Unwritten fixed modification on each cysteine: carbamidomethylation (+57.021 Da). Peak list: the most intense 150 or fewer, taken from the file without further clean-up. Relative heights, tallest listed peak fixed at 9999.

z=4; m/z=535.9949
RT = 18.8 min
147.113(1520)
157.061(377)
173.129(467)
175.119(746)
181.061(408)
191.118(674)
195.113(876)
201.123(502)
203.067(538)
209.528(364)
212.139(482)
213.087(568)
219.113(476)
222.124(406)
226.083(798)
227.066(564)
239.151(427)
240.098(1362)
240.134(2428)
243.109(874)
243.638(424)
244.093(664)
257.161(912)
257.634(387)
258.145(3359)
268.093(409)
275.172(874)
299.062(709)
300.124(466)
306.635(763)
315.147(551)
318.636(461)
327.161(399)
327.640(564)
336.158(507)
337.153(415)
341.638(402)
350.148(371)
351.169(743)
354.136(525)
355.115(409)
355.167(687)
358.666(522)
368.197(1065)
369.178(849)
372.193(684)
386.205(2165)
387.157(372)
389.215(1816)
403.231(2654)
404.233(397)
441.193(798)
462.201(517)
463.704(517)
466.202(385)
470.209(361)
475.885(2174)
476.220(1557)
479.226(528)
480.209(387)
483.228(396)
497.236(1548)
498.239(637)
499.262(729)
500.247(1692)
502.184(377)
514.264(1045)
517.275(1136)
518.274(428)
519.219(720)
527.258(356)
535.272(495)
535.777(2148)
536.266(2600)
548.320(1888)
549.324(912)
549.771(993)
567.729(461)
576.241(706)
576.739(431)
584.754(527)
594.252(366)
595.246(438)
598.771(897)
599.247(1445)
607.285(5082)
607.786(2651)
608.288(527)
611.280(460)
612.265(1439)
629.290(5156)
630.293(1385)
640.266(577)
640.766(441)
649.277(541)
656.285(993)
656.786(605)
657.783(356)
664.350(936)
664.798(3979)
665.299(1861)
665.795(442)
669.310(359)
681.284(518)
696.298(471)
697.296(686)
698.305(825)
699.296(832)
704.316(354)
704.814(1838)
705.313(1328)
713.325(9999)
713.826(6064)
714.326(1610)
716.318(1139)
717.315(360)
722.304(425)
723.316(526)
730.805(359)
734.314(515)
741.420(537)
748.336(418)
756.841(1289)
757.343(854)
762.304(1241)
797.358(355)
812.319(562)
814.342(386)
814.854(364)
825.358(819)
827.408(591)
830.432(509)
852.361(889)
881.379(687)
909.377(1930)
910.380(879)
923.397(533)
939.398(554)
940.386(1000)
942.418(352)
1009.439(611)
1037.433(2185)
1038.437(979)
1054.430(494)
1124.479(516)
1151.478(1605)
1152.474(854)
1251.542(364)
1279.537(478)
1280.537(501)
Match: KEQQDSPDDRDYFQNQK (0.99)
Chemical formula: C89H133N27O35 | Mass error: +2.2 ppm | Intensity explained: 59% | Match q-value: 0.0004 | Precursor neutral mass: 2139.950 Da | Residues whose order the peaks leave open: K1-E2, R10-D11, Y12-F13
Fragment matches: y1 at 147.11 | y2 at 275.17 | y3 at 389.22 | y3++ at 195.11 | y4 at 517.28 | y6 at 827.41 | y8++ at 549.77 | y9++ at 607.29 | y10++ at 664.80 | y11++ at 713.33 | y11+++ at 475.89 | y12++ at 756.84 | b2 at 258.15 | b3 at 386.21 | b4 at 514.26 | b4++ at 257.63 | b5 at 629.29 | b5++ at 315.15 | b6 at 716.32 | b6++ at 358.67 | y2-H2O at 257.16 | y4-H2O at 499.26 | y4-NH3 at 500.25 | y9-NH3++ at 598.77 | y10-NH3++ at 656.29 | y11-H2O++ at 704.32 | y11-NH3++ at 704.81 | b2-H2O at 240.13 | b3-H2O at 368.20 | b3-NH3 at 369.18 | b4-NH3 at 497.24 | b5-H2O at 611.28 | b5-NH3 at 612.27 | b5-NH3++ at 306.64 | b6-H2O at 698.31 | b6-NH3 at 699.30 | b6-NH3++ at 350.15 | b12-NH3++ at 730.81 | precursor+++ at 714.33 | int DS at 203.07 | int PD at 213.09 | int QN at 243.11 | int QD at 244.09 | int PDDRD at 599.25 | int PDDRDY at 762.30 | y11+++ isotope at 476.22 | b4-NH3 isotope at 498.24 | y4 isotope at 518.27 | y9++ isotope at 607.79 | y9++ 2nd isotope at 608.29 | b5 isotope at 630.29 | y10-NH3++ isotope at 656.79 | y10++ isotope at 665.30 | y10++ 2nd isotope at 665.80 | y11-NH3++ isotope at 705.31 | y11++ isotope at 713.83 | y12++ isotope at 757.34

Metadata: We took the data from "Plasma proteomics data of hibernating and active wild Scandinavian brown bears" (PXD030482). The sample comes from Ursus arctos arctos. Plasma proteomics of wild subadult Scandinavian brown bears sampled during hibernation (winter) and in the active state (summer). Paired winter and summer samples from the same bears allow identification of proteins linked to hibernation physiology. Sample conditions: material: blood plasma (EDTA); extract: 50K MWCO filter permeate. Digestion enzyme: trypsin. Spectra from Q Exactive HF, fragmentation method HCD.